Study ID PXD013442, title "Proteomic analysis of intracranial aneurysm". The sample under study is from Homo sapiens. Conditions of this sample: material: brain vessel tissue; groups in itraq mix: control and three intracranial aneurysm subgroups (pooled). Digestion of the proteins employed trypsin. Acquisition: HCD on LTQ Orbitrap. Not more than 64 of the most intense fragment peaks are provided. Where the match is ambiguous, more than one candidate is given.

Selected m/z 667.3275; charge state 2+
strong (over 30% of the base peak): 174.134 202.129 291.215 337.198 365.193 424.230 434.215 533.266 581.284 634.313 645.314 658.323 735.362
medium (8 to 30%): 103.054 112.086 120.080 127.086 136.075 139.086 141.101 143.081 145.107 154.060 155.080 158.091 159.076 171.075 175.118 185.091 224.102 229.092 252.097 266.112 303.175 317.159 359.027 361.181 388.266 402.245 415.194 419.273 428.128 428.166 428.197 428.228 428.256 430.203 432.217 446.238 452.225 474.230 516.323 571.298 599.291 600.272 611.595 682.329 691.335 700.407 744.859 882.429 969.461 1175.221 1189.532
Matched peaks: y_1 at 175.118 | y_2 at 361.181 | y_3 at 432.217 | y_4 at 533.266 | y_5 at 634.313 | y_6 at 735.362 | y_7 at 882.429 | y_8 at 969.461 | b_1 at 202.129 | b_2 at 365.193 | b_3 at 452.225 | b_4 at 599.291 | y_1-NH3 at 158.091 | y_3-NH3 at 415.194 | b_3-H2O at 434.215 | b_4-H2O at 581.284 | b_5-H2O at 682.329 | a_1 at 174.134 | a_2 at 337.198 | a_3 at 424.230 | a_4 at 571.298 | precursor-H2O++ at 658.323 | Imm-R-NH3 at 112.086 | Imm-F at 120.080 | Imm-Y at 136.075 | tag ion at 145.107
Peptide: (itraq4)-GYSFTTTAE(cam)R, 90%
Elemental formula: C55[13C]3H88N15[15N]O20; Theoretical neutral mass: 1332.6432 Da; Precursor error: -2.0 ppm; Cleavages seen: 9 of 9; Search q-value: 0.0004; Residues the ladder does not order: none